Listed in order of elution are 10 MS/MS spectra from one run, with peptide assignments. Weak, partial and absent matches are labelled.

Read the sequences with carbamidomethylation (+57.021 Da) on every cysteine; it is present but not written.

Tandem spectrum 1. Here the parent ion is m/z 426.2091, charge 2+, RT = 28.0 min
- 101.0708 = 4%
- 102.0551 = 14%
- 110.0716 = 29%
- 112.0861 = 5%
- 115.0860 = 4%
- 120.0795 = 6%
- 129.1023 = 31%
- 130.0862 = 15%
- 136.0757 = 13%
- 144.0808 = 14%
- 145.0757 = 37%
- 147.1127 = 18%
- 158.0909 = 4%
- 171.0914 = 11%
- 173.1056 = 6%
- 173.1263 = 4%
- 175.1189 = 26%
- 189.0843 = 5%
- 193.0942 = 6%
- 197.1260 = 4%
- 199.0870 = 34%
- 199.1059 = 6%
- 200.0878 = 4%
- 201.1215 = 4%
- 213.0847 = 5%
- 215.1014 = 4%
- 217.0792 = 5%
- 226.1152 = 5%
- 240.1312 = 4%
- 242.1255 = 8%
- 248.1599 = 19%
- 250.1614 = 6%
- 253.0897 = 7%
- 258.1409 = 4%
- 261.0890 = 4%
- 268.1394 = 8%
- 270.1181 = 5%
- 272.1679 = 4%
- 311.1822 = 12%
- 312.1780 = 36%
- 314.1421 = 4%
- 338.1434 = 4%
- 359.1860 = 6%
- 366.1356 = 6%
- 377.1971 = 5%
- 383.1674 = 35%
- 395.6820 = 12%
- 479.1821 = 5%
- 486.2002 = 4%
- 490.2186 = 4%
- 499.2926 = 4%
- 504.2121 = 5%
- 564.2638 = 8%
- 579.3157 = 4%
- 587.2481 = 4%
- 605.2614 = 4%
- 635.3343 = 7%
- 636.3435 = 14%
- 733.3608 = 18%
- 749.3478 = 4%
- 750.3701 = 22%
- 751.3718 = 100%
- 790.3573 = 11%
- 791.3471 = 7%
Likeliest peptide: no reliable match

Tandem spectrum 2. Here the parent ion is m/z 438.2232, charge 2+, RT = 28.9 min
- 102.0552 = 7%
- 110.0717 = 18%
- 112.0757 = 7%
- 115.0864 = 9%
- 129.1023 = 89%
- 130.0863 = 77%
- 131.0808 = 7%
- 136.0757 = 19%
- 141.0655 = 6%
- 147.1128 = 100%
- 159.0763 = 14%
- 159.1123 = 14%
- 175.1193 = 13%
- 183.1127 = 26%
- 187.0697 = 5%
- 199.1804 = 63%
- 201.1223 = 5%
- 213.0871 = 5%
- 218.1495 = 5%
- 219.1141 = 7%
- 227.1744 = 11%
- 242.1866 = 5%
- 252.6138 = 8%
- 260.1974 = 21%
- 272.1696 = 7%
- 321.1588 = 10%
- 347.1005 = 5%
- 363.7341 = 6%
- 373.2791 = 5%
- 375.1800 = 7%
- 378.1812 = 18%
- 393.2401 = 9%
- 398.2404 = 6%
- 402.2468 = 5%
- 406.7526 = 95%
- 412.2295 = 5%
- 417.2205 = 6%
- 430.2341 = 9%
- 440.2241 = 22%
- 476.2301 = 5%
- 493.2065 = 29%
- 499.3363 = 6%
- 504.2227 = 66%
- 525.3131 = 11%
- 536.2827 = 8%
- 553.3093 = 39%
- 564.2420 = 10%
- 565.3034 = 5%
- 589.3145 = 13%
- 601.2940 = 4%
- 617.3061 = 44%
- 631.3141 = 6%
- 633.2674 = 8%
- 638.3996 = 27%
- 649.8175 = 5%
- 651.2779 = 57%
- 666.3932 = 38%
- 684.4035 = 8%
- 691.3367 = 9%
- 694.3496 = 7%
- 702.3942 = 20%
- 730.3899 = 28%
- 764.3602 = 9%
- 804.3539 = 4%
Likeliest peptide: none found

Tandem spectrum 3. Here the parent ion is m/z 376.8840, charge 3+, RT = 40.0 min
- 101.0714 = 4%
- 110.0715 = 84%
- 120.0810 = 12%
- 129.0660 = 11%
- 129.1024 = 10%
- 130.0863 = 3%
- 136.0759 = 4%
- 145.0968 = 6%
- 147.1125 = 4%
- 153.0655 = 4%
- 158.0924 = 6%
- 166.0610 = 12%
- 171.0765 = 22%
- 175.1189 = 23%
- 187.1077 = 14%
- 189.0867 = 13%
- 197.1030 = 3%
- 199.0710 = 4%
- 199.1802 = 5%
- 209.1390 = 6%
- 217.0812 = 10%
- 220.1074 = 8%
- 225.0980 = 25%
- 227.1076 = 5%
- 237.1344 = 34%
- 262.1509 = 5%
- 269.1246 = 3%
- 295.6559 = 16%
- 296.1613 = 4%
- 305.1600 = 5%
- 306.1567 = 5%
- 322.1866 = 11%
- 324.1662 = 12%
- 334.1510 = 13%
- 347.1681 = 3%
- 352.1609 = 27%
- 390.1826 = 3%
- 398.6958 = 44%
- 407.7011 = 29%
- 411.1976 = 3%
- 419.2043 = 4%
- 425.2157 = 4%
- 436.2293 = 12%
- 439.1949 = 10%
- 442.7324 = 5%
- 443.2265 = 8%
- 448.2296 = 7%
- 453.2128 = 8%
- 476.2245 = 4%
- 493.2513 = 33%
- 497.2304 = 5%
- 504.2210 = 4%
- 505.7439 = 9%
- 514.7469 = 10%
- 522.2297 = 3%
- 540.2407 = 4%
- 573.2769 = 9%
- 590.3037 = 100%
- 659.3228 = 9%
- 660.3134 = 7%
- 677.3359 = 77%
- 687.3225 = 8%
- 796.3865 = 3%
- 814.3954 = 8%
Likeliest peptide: unidentified
Some peaks fit a peptide that may have been co-isolated: TDVHSPGNFR [z=3] - y1 175.1189, b2 217.0812, y2 322.1866, y3 436.2293, b4 453.2128, y4 493.2513, b5 540.2407, y5 590.3037, y6 677.3359, y7 814.3954

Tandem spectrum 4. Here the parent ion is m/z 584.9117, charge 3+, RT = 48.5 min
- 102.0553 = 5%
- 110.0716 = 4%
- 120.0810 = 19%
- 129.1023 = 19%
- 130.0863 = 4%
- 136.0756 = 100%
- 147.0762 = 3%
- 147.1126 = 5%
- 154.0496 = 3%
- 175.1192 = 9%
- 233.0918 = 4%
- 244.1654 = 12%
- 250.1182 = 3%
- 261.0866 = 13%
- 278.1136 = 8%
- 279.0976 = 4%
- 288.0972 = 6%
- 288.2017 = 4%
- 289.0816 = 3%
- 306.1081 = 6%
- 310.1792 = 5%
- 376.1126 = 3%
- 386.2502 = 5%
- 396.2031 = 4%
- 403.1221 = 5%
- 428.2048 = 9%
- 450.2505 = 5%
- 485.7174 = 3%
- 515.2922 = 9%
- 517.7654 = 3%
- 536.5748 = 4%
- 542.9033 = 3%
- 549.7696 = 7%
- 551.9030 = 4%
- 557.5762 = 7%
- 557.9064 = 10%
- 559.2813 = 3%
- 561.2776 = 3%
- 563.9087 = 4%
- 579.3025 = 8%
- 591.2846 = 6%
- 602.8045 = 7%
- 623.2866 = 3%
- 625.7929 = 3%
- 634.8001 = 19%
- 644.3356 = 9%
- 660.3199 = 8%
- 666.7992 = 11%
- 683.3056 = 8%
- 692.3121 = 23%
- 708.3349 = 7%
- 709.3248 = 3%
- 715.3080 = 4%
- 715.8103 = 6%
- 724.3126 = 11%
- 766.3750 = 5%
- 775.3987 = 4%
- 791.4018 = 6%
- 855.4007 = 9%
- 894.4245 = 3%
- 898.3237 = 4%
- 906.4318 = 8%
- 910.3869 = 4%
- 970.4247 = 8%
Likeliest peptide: not identified

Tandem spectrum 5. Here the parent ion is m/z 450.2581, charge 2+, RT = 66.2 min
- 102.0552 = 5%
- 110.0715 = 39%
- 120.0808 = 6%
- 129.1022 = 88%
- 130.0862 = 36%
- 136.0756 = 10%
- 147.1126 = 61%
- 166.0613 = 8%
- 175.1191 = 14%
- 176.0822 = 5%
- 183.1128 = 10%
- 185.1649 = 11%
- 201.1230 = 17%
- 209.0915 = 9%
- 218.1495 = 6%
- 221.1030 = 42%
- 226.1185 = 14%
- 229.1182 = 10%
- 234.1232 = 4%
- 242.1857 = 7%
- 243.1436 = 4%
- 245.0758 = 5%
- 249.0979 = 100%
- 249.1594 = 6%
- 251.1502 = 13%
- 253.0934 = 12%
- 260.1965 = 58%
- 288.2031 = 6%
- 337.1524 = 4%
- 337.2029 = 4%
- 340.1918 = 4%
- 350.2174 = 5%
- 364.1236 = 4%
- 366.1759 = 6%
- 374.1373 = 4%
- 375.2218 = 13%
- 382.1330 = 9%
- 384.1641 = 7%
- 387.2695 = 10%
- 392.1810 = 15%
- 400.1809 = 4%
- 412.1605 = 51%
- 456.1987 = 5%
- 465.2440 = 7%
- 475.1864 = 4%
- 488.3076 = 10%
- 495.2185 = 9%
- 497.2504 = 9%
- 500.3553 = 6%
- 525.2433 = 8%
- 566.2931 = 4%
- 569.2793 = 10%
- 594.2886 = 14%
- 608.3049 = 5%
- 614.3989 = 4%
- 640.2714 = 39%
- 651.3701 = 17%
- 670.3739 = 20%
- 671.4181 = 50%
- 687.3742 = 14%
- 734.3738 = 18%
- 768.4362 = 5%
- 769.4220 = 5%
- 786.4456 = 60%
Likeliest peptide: HGFNLLAK, favoured
Assigned peaks:
immonium H: 110.0715
immonium F: 120.0808
y1-H2O: 129.1022
y1-NH3: 130.0862
y1: 147.1126
y2-NH3: 201.1230
y2: 218.1495
b4: 456.1987
b5: 569.2793
Likely interfering peptide: VLHDEILNKPM(ox)ETLK [z=4] - y2 260.1965, b3 350.2174, b4 465.2440, b5 594.2886, y6 734.3738

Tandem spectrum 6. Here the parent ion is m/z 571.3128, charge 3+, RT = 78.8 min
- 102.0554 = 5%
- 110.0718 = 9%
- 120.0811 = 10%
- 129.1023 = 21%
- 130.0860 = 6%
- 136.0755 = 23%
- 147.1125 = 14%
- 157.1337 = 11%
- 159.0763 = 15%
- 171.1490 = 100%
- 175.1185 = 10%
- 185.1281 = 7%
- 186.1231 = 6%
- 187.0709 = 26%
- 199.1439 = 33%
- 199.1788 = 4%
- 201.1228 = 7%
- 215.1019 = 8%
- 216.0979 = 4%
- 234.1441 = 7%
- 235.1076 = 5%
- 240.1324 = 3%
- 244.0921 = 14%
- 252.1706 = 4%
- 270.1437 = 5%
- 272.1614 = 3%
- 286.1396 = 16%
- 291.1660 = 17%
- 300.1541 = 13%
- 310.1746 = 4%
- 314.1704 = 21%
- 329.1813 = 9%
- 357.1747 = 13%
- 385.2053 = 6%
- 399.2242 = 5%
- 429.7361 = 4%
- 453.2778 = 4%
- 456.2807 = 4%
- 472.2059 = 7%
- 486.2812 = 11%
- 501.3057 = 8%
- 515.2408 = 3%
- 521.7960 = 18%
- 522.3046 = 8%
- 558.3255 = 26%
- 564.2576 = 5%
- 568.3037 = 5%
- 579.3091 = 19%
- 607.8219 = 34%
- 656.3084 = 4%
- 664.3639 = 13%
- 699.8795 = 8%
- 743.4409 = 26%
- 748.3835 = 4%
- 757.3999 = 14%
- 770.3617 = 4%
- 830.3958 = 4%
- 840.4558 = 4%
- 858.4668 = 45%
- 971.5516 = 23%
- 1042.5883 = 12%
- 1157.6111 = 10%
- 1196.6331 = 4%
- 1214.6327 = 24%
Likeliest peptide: no confident match

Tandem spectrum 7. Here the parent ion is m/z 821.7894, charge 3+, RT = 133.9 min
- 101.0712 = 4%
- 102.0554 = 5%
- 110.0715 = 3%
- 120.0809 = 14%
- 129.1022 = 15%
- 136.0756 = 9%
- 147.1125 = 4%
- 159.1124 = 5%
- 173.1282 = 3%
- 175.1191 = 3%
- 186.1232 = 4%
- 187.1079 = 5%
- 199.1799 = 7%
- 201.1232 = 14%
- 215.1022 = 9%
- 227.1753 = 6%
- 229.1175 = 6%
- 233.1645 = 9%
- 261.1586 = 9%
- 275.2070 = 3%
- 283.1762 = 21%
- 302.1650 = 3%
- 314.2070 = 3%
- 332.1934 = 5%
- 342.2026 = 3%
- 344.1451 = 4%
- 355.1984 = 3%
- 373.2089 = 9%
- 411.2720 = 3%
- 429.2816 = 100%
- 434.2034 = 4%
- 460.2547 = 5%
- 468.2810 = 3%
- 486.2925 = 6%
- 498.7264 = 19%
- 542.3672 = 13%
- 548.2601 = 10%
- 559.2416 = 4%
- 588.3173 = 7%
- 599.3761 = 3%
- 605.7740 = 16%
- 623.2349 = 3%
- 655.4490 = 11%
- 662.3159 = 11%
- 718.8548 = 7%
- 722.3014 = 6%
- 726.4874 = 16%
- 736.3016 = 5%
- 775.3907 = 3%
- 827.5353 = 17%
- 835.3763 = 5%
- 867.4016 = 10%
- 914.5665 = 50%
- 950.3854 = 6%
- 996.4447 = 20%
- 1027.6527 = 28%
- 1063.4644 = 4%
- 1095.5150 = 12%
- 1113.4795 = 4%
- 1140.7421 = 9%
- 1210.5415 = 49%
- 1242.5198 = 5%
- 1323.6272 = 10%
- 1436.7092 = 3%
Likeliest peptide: none found

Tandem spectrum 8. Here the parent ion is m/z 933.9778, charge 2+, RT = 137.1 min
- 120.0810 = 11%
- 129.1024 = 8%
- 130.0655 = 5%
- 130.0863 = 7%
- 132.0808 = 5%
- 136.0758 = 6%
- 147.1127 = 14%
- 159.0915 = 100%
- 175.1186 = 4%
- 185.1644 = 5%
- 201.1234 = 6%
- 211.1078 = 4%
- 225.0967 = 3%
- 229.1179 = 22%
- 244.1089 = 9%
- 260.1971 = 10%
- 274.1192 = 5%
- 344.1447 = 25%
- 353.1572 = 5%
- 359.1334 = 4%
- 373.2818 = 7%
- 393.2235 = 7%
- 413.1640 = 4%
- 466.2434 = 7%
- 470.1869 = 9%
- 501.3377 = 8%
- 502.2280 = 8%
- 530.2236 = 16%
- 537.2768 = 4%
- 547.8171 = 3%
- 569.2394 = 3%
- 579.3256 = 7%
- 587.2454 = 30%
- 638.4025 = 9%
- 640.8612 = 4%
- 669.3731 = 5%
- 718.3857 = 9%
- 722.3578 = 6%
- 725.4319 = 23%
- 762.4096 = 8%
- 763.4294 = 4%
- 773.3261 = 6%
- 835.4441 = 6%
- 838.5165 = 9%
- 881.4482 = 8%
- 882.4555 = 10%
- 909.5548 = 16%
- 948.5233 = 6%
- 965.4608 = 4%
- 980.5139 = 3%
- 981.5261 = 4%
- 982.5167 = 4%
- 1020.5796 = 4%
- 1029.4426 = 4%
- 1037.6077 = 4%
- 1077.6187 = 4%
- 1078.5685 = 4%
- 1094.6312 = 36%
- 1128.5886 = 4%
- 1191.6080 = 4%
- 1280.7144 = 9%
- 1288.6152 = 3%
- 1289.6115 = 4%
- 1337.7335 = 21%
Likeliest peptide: no peptide assigned

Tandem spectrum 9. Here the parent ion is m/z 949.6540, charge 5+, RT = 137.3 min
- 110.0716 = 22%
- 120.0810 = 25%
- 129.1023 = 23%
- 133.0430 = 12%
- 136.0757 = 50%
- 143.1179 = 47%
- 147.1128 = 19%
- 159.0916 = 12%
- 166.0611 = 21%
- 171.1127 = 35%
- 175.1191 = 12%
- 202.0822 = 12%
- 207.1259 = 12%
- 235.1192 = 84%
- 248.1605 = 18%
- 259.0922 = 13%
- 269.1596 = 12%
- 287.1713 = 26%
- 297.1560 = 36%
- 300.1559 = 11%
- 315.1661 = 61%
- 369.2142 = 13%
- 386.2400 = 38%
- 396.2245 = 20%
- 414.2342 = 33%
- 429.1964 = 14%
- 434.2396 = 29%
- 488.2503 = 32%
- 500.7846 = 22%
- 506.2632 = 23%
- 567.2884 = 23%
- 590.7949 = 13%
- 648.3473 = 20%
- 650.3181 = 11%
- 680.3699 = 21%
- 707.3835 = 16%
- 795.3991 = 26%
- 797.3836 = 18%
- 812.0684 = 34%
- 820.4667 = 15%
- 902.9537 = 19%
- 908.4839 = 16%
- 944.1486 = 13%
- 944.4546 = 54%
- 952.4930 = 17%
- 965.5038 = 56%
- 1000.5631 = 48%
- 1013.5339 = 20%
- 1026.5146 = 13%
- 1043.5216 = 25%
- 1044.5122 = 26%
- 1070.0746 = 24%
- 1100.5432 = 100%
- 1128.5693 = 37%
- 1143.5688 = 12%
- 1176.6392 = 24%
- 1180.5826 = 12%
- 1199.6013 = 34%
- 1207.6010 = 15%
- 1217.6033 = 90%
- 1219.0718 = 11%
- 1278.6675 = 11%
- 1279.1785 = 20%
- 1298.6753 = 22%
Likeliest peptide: unidentified
Some peaks fit a peptide that may have been co-isolated: GGSLVPHPFGISLFEEHVFFTDWTK [z=3] - y1 147.1128, b3 202.0822, y2 248.1605, b4 315.1661, b5 414.2342, y3 434.2396, b7 648.3473, y5 650.3181, y6 797.3836, y7 944.4546, y8 1043.5216, y9 1180.5826

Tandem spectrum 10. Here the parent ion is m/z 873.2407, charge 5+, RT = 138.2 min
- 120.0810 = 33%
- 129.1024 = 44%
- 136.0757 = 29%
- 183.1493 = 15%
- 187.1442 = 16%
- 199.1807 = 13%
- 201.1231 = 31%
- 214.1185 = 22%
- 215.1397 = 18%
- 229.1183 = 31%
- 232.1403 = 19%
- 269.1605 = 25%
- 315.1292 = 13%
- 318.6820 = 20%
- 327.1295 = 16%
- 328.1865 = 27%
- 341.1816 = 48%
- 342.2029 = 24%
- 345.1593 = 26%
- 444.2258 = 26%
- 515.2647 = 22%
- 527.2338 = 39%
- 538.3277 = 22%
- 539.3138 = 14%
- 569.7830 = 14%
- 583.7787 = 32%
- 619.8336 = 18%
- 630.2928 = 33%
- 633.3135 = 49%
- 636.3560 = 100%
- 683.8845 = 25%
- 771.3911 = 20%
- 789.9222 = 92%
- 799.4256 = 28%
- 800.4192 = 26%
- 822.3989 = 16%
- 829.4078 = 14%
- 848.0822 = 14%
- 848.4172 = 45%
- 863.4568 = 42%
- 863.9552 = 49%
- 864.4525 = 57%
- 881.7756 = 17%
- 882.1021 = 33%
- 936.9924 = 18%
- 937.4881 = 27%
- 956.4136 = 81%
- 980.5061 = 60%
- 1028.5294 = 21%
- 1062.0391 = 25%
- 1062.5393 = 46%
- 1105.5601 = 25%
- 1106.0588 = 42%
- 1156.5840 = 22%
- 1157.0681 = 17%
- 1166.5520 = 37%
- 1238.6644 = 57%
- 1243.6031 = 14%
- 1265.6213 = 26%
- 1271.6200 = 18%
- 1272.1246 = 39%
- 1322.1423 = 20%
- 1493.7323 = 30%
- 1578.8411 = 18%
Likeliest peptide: no confident match

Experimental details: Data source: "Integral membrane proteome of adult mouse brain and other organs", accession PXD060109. The biological material was derived from Mus musculus. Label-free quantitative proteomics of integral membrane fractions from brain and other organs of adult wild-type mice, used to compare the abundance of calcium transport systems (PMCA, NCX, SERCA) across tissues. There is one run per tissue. Digestion: trypsin.